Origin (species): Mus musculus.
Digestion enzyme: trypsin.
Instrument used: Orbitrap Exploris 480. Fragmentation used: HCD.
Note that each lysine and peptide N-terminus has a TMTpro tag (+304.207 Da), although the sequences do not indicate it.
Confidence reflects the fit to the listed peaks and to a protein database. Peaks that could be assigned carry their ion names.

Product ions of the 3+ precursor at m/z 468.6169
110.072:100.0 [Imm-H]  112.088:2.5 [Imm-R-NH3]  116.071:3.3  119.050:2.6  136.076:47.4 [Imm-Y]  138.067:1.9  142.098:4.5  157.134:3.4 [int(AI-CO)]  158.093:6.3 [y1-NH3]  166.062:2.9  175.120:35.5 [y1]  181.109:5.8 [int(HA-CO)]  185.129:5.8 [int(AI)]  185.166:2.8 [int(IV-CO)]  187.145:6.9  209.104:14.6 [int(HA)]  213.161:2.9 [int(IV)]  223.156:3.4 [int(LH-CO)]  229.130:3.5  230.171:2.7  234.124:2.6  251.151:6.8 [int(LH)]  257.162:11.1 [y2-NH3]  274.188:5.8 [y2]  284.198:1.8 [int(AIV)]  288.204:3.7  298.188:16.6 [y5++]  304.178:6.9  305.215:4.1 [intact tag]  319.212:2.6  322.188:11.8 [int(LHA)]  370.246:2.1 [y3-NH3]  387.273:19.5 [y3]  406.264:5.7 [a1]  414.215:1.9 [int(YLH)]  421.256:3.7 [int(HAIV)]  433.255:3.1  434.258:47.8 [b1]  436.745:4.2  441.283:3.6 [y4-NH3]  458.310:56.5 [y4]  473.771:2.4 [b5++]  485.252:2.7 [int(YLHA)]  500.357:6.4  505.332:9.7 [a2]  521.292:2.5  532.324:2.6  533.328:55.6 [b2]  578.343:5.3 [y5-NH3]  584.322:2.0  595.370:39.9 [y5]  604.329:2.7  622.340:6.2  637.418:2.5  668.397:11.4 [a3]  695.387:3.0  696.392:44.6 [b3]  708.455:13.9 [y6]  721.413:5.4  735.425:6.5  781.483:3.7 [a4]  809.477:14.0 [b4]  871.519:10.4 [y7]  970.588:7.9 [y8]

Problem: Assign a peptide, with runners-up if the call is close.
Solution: EVYLHAIVR
Posterior probability: 0.99

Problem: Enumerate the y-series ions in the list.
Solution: y1, y2, y3, y4, y5, y6, y7 and y8.

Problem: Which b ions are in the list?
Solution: b1, b2, b3, b4 and b5.

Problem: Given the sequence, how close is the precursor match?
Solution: The calculated m/z equals 468.6159; accordingly, the error equals +2.2 ppm.